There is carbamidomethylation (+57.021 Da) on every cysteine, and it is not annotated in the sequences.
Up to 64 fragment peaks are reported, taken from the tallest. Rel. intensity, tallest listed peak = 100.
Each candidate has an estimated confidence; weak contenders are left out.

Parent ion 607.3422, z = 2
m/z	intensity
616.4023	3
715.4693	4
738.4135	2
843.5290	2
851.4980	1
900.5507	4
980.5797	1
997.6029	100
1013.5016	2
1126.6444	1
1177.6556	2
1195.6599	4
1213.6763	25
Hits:
- SEPGQVK[hydroxyisobutyryl]AAIK [fairly confident]
Modified residues: hydroxyisobutyrylation on K7
Formula: C53H92N14O18
Monoisotopic mass: 1212.6714 Da
Mass error: -1.3 ppm
Share of listed intensity explained: 94%
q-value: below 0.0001
Observed mass: 1212.670 Da
Stretches of unproven order: K7-K11
Interpreted peaks:
616.4023	3	y5
715.4693	4	y6
738.4135	2	?
843.5290	2	y7
851.4980	1	?
900.5507	4	y8
980.5797	1	y9-NH3
997.6029	100	y9
1013.5016	2	?
1126.6444	1	y10
1177.6556	2	?
1195.6599	4	?
1213.6763	25	precursor

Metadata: The sample under study is from Mus musculus. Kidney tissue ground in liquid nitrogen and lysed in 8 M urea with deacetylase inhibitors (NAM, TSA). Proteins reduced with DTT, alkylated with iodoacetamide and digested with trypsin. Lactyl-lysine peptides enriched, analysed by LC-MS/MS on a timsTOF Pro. Conditions of this sample: material: kidney. The proteins underwent trypsin digestion. The instrument used was timsTOF Pro. Where isotope peaks gave a fragment's charge, it was converted to its singly charged m/z.